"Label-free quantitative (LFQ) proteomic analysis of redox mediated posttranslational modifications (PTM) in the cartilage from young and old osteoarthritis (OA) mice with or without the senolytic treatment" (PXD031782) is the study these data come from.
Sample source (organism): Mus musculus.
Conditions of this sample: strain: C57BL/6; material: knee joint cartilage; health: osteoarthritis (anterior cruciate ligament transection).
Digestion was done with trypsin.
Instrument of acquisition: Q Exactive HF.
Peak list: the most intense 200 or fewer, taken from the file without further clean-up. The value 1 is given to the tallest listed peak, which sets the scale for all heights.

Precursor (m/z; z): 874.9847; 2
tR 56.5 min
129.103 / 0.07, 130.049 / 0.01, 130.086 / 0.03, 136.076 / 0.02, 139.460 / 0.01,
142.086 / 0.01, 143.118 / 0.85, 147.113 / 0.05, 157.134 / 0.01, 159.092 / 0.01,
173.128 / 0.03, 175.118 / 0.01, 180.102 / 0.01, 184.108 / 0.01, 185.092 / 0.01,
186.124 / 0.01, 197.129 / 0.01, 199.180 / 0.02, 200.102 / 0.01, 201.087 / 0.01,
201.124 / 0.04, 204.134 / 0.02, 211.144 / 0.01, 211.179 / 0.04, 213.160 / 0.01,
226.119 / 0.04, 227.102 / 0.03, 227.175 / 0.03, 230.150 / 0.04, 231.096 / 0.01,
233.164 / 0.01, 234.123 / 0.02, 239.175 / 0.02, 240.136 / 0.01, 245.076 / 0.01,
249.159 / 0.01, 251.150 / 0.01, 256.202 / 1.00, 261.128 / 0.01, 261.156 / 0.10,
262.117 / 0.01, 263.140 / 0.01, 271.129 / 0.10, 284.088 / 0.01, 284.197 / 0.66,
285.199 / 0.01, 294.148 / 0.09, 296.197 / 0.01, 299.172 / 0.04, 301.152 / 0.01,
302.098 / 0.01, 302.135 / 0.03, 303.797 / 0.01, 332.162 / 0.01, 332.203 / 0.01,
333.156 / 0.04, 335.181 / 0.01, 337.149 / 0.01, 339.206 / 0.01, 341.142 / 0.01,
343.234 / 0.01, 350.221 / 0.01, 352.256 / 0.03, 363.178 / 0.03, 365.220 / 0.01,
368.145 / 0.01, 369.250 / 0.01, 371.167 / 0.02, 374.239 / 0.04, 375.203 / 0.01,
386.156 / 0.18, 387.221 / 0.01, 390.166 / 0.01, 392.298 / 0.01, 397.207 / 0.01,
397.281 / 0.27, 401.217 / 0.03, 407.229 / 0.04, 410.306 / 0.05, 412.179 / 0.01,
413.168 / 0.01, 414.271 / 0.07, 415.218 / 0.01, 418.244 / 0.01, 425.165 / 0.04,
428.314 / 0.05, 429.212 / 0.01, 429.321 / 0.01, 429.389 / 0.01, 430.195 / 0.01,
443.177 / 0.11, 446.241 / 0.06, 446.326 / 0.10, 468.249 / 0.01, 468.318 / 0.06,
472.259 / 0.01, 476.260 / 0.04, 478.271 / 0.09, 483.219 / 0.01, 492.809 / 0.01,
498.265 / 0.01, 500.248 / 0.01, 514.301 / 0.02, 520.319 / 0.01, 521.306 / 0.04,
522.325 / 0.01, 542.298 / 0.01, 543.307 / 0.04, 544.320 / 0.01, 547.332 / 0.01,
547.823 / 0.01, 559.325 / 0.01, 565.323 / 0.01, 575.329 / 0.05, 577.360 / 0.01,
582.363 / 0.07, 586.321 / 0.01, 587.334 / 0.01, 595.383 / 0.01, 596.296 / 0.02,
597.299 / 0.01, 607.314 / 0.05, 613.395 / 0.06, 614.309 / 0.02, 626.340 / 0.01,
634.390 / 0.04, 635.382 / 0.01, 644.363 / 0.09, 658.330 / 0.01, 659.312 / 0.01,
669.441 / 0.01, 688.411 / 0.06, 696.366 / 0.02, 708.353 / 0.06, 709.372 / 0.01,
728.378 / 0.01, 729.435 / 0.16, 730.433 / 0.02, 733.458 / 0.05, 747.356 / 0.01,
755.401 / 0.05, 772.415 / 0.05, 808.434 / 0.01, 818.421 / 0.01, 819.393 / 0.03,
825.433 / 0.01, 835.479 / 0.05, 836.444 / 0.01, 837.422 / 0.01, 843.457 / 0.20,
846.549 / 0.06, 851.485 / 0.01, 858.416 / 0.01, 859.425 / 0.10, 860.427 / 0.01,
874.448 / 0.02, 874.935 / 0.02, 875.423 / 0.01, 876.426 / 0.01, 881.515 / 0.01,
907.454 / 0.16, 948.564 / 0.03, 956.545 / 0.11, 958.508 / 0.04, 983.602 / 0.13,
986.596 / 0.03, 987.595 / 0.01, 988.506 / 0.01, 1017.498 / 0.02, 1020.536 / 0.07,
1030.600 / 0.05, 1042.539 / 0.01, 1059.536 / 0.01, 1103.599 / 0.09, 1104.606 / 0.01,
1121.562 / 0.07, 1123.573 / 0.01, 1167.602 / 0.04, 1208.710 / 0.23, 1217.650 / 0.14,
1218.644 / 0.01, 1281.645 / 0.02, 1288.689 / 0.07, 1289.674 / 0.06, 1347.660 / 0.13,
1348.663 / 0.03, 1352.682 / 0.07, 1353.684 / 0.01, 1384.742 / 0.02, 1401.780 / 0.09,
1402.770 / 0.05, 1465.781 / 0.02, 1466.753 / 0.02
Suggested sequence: (+57.02)-ILLANFLAQTEALM(+15.99)K
Match confidence: 75%
Alternative assignments: nothing close
Observed mass: 1747.955 Da
Matched peaks: 129.103 -> y1-18, 130.086 -> y1-17, 143.118 -> a1, 147.113 -> y1, 199.180 -> internal LL-28, 200.102 -> internal AQ, 201.087 -> internal EA, 227.175 -> internal LL, 230.150 -> y2-64, 231.096 -> internal TE, 234.123 -> internal NF-28, 256.202 -> a2, 261.128 -> internal LM(+15.99), 262.117 -> internal NF, 284.197 -> b2, 285.199 -> b2+i, 294.148 -> y2, 299.172 -> internal LAN, 301.152 -> internal AQT, 302.135 -> internal TEA, 332.162 -> internal ALM(+15.99), 333.156 -> internal ANF, 343.234 -> y3-64, 375.203 -> internal NFL, 397.281 -> b3, 407.229 -> y3, 414.271 -> y4-64, 415.218 -> internal TEAL, 430.195 -> internal AQTE, 446.241 -> internal LANF, 468.318 -> b4, 478.271 -> y4, 565.323 -> b5-17, 582.363 -> b5, 607.314 -> y5, 644.363 -> y6-64, 708.353 -> y6, 729.435 -> b6, 730.433 -> b6+i, 772.415 -> y7-64, 818.421 -> y7-18, 819.393 -> y7-17, 843.457 -> y8-64, 907.454 -> y8, 956.545 -> y9-64, 1020.536 -> y9, 1167.602 -> y10, 1217.650 -> y11-64, 1218.644 -> y11-64+i, 1281.645 -> y11, 1288.689 -> y12-64, 1352.682 -> y12, 1353.684 -> y12+i, 1401.780 -> y13-64, 1465.781 -> y13